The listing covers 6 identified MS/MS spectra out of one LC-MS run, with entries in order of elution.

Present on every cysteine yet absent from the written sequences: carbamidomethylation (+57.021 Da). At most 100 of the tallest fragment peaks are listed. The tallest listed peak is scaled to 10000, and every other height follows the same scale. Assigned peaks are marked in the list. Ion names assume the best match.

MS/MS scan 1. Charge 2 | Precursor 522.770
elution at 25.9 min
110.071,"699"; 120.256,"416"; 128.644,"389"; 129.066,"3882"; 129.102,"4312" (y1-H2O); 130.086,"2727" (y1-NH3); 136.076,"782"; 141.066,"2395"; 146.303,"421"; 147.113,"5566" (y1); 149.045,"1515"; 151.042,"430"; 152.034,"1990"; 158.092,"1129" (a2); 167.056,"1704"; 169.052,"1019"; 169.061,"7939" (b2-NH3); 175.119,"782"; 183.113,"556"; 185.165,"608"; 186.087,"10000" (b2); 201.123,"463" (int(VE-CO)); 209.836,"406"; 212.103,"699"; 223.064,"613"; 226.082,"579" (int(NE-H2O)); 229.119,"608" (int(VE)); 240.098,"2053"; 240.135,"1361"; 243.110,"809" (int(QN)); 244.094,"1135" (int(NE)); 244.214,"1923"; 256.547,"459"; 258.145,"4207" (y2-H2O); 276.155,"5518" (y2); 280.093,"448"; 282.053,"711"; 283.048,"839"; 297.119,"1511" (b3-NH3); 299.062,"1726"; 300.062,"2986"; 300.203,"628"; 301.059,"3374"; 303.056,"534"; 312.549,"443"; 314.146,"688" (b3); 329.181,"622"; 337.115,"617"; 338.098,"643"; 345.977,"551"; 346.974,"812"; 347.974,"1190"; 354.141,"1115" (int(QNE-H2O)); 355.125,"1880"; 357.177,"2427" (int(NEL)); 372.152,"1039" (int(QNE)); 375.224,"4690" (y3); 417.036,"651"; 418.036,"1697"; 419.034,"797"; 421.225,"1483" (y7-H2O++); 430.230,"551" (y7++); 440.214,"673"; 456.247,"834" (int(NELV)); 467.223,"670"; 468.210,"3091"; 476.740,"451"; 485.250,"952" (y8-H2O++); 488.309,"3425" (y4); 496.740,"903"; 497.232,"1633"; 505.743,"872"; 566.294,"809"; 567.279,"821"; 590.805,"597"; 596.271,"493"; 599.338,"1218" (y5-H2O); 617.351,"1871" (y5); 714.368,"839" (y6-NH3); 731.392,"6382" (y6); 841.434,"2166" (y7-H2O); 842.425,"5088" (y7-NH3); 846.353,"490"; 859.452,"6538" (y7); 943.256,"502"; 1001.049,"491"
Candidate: GQQNELVEK (very high)
Modifications: none
Molecular formula: C43H73N13O17
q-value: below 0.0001
From protein: 60S ribosomal protein L24, putative (EHI_030760, C4LSA0)
Protein positions: 64-72

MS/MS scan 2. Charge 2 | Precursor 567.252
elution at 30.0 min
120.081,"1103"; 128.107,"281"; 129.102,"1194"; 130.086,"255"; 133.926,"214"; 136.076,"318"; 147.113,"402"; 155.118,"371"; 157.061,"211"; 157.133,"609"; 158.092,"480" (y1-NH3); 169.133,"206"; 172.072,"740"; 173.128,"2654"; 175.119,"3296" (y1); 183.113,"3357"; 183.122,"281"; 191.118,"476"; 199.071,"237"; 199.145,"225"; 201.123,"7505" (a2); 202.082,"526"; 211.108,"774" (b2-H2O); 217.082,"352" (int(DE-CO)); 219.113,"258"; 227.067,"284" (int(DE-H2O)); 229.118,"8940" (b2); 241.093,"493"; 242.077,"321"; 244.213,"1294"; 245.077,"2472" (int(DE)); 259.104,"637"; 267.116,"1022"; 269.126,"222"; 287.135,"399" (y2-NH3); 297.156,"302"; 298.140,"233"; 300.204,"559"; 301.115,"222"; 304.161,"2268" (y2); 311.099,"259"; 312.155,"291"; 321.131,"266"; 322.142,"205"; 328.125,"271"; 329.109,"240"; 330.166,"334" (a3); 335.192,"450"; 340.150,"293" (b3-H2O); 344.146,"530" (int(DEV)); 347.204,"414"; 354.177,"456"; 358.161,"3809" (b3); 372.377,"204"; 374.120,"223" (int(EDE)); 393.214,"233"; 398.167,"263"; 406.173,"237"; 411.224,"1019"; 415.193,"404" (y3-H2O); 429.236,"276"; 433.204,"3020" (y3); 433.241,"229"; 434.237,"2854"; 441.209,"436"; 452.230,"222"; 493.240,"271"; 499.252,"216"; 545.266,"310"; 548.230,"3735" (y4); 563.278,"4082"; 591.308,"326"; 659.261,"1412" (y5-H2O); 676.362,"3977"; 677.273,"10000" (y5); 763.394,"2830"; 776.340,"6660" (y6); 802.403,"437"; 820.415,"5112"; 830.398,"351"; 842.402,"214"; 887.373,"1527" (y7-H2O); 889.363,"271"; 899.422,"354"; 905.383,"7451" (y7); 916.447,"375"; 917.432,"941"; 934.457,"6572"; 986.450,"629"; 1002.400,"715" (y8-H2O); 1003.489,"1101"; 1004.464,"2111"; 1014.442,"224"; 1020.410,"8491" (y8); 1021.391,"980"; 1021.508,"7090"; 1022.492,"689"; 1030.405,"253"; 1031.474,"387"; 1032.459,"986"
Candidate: LDEVEDEER (very high)
Modifications: none
Molecular formula: C45H72N12O22
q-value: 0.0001
From protein: Uncharacterized protein (EHI_048240, C4M4B5)
Protein positions: 41-49
Another precursor seems to contribute: ISNGSLESTAR, charge 2, m/z 567.79; its peaks: y3 347.20, y4 434.24, y5 563.28, y6 676.36, y7 763.39, y8 820.42, y9 934.46

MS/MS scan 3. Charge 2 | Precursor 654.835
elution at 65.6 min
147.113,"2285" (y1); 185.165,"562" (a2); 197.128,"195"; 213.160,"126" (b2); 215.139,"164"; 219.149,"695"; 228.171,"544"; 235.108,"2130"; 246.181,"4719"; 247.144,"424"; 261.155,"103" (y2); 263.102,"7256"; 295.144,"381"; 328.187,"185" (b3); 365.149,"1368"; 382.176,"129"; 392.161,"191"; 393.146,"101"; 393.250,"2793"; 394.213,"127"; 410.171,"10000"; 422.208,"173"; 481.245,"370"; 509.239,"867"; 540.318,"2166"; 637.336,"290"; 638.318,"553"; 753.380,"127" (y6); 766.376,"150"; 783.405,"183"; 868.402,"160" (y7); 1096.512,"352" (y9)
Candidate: LVDLDSLYENK (high)
Modifications: none
Molecular formula: C58H93N13O21
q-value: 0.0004
From protein: Uncharacterized protein (EHI_096340, C4LWE7)
Protein positions: 95-105

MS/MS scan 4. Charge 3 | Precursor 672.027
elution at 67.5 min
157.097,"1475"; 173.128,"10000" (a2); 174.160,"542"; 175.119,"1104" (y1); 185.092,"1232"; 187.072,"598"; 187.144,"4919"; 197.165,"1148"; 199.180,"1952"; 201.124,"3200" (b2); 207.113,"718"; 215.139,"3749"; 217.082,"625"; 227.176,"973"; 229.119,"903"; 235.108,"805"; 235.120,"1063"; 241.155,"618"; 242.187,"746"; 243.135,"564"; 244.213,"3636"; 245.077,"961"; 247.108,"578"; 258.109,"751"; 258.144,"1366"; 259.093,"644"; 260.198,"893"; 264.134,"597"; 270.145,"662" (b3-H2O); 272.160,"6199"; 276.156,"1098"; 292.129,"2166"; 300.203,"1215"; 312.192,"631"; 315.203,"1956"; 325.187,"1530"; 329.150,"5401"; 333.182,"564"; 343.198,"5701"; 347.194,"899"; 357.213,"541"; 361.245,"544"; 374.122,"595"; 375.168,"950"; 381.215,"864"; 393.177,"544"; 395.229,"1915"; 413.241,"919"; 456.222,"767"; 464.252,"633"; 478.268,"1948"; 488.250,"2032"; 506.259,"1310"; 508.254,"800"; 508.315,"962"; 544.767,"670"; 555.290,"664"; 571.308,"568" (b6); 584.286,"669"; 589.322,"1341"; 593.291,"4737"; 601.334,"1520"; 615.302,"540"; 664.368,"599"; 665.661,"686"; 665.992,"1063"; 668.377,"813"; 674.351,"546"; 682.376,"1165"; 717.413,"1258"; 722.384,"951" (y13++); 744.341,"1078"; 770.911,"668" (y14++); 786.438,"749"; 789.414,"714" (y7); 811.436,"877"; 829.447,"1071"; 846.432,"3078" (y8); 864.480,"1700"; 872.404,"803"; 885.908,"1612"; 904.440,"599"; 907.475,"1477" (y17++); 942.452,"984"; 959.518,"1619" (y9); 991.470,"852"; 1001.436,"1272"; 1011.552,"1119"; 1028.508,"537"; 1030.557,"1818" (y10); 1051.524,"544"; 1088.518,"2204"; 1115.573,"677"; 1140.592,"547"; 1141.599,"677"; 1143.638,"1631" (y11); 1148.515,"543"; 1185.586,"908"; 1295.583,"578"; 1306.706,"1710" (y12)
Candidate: TVSVSPHYLALGGTDDLIR (very high)
Modifications: none
Molecular formula: C89H144N24O29
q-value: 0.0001
From protein: WD domain containing protein (EHI_000520, C4LZA3)
Protein positions: 43-61

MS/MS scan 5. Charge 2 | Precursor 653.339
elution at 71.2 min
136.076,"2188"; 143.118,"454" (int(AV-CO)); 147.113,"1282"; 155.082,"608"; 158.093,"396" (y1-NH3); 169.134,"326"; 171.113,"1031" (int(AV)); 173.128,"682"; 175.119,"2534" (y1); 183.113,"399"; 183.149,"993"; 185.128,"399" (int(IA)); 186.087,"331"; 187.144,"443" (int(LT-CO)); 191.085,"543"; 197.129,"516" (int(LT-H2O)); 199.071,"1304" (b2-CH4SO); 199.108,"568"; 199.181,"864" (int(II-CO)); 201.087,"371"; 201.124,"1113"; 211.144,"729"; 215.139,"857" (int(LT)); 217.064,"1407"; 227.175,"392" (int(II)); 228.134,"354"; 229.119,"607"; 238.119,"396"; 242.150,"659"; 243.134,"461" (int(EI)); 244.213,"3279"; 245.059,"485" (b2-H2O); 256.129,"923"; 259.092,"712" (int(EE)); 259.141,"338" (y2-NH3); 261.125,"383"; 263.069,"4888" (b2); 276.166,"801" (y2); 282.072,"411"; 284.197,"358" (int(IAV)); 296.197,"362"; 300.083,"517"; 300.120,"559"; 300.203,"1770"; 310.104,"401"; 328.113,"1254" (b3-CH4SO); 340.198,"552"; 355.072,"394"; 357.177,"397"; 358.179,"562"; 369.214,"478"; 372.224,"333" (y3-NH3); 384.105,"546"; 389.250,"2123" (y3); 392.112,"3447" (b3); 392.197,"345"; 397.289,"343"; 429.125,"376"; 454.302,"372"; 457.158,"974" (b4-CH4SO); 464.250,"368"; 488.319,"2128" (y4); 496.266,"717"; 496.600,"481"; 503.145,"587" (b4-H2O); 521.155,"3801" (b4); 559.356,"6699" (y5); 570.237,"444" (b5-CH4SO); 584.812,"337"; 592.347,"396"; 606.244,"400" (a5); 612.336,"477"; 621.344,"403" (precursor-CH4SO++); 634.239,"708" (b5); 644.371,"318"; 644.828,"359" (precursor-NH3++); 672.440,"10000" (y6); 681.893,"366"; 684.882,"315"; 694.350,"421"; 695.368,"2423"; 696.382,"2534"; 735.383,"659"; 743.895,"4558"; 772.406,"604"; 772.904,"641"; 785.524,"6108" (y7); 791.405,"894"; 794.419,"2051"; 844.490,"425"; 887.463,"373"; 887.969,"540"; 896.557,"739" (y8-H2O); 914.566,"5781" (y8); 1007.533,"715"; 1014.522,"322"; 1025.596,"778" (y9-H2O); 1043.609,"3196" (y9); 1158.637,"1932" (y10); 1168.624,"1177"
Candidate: M(+15.99)DEEIIAVLTR (very high)
Modifications: oxidation on M1
Molecular formula: C55H96N14O20S
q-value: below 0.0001
From protein: Uncharacterized protein (EHI_010010, C4M0R5)
Protein positions: 195-205

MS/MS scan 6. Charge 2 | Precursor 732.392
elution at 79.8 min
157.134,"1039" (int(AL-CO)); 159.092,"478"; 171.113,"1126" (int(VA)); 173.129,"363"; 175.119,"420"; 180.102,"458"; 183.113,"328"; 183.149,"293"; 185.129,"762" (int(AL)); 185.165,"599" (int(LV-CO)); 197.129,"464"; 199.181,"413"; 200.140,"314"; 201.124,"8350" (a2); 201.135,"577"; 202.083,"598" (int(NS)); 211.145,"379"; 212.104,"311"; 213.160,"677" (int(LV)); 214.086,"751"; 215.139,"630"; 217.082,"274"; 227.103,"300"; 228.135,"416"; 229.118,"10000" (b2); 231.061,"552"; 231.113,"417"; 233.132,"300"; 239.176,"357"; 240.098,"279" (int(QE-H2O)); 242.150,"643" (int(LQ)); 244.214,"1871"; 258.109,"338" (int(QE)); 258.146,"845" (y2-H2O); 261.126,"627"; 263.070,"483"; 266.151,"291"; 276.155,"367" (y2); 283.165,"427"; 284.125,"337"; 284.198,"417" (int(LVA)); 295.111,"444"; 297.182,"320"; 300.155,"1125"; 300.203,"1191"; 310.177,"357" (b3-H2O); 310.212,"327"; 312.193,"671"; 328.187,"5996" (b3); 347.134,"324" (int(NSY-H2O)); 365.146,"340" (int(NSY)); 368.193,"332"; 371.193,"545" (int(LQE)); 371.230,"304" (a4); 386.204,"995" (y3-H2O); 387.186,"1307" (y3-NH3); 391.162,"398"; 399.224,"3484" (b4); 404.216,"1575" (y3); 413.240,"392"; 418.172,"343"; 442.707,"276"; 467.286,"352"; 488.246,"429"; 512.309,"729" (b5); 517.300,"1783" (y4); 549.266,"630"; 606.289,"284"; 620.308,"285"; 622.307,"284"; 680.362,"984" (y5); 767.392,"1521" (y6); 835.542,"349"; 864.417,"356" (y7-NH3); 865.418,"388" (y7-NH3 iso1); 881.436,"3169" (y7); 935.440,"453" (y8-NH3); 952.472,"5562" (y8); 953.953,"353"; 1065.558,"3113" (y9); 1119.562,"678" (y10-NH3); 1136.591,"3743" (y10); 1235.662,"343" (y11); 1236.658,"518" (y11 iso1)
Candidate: DLVALANSYLQEK (very high)
Modifications: none
Molecular formula: C65H106N16O22
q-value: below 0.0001
From protein: Sec7 domain protein (EHI_026380, C4M5V4)
Protein positions: 1045-1057

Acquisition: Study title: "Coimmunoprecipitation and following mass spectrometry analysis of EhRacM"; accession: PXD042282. Material from Entamoeba histolytica HM-1:IMSS was analysed. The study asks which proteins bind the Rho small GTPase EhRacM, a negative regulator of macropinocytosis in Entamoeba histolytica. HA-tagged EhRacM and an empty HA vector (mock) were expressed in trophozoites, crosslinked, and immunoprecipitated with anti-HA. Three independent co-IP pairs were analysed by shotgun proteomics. Sample details: strain: HM-1:IMSS; material: trophozoites; genotype: HA-EhRacM overexpression; treatment: DSP crosslinking; medium: BIS medium; extract: anti-HA co-immunoprecipitation eluate. Peptides were produced with trypsin as the protease. MS instrument: Orbitrap Fusion Lumos.